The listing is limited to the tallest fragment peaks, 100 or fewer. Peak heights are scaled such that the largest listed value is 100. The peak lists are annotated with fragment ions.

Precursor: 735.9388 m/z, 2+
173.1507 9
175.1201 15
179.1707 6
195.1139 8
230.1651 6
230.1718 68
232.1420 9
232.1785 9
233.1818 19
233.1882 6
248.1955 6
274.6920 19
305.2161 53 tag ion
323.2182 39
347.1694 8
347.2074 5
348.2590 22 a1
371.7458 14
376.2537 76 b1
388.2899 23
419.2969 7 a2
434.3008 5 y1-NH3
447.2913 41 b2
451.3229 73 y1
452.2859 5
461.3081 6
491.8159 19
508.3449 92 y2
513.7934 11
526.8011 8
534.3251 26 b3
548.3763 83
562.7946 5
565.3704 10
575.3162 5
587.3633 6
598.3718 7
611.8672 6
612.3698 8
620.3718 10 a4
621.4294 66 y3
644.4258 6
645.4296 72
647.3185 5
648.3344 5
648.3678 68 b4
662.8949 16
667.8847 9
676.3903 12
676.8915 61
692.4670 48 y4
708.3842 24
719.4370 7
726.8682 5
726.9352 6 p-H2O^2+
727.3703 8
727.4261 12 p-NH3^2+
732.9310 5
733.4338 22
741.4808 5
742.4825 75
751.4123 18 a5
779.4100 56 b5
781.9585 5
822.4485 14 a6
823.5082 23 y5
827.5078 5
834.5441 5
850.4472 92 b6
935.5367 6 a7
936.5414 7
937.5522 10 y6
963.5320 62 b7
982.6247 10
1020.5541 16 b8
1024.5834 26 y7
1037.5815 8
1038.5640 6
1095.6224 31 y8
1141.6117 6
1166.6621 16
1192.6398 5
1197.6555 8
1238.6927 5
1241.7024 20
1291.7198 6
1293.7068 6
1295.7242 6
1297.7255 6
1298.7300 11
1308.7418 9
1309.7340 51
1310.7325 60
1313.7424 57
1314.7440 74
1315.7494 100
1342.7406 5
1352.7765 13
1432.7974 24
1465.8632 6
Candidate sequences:
  [TMTpro]-AASNMALGK[TMTpro] 99%
Theoretical neutral mass: 1469.8521 Da
Error: +7.4 ppm
Backbone bonds with an ion: 8 of 8
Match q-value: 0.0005
Protein: Serine/threonine-protein phosphatase 5 (Ppp5c, Q60676)
Position in protein: 103-111
Taxon: Mus musculus

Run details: Sample from Mus musculus. Sample conditions: run type: fraction series; material: hippocampus; fraction: 9. Proteins were digested with trypsin. Note that the data were acquired on Orbitrap Exploris 480 with HCD fragmentation.